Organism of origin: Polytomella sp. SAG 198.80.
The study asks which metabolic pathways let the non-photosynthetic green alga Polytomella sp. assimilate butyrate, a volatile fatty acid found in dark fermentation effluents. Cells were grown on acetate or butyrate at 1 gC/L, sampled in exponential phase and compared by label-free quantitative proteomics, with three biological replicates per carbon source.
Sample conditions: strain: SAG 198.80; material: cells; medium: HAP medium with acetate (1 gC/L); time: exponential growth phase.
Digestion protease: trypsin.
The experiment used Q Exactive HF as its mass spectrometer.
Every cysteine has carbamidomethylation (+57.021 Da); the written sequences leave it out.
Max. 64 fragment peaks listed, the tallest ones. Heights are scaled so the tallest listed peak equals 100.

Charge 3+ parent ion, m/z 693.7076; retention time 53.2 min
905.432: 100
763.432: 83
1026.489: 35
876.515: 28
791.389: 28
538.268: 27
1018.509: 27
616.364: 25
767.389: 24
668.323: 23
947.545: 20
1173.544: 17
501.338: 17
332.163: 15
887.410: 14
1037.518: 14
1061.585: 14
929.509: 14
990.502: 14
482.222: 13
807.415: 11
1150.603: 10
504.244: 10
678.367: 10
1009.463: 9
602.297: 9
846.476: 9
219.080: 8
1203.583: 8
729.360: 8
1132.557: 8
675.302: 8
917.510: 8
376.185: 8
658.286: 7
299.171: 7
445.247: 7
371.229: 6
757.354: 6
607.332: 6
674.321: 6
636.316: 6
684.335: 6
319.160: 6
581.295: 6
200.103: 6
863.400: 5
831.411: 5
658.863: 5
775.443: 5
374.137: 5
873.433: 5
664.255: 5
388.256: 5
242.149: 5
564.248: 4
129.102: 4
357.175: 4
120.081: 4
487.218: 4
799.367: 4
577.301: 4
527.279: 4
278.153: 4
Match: KLYGDDVNLNALFDIQIK (0.99)
PTMs: none
Calculated monoisotopic mass: 2078.1048 Da
Share of listed intensity explained: 55%
Bonds covered: 10 of 17
Observed mass: 2078.101 Da
Annotated peaks:
905.432: 100 (b8)
763.432: 83 (y6)
1026.489: 35 (?)
876.515: 28 (y7)
791.389: 28 (b7)
538.268: 27 (?)
1018.509: 27 (b9)
616.364: 25 (y5)
767.389: 24 (?)
668.323: 23 (?)
947.545: 20 (y8)
1173.544: 17 (?)
501.338: 17 (y4)
332.163: 15 (?)
887.410: 14 (b8-H2O)
1037.518: 14 (?)
1061.585: 14 (y9)
929.509: 14 (?)
990.502: 14 (?)
482.222: 13 (?)
807.415: 11 (?)
1150.603: 10 (?)
504.244: 10 (int(FDIQ))
678.367: 10 (?)
1009.463: 9 (?)
602.297: 9 (b11^2)
846.476: 9 (?)
219.080: 8 (?)
1203.583: 8 (b11)
729.360: 8 (?)
1132.557: 8 (b10)
675.302: 8 (b6-NH3)
917.510: 8 (?)
376.185: 8 (int(LFD))
658.286: 7 (?)
299.171: 7 (int(LNA))
445.247: 7 (b4-NH3)
371.229: 6 (y3-NH3)
757.354: 6 (?)
607.332: 6 (?)
674.321: 6 (b6-H2O)
636.316: 6 (?)
684.335: 6 (?)
319.160: 6 (?)
581.295: 6 (?)
200.103: 6 (?)
863.400: 5 (?)
831.411: 5 (?)
658.863: 5 (?)
775.443: 5 (?)
374.137: 5 (?)
873.433: 5 (?)
664.255: 5 (?)
388.256: 5 (y3)
242.149: 5 (int(IQ))
564.248: 4 (?)
129.102: 4 (y1-H2O)
357.175: 4 (int(DIQ))
120.081: 4 (F immonium)
487.218: 4 (?)
799.367: 4 (?)
577.301: 4 (b5)
527.279: 4 (?)
278.153: 4 (?)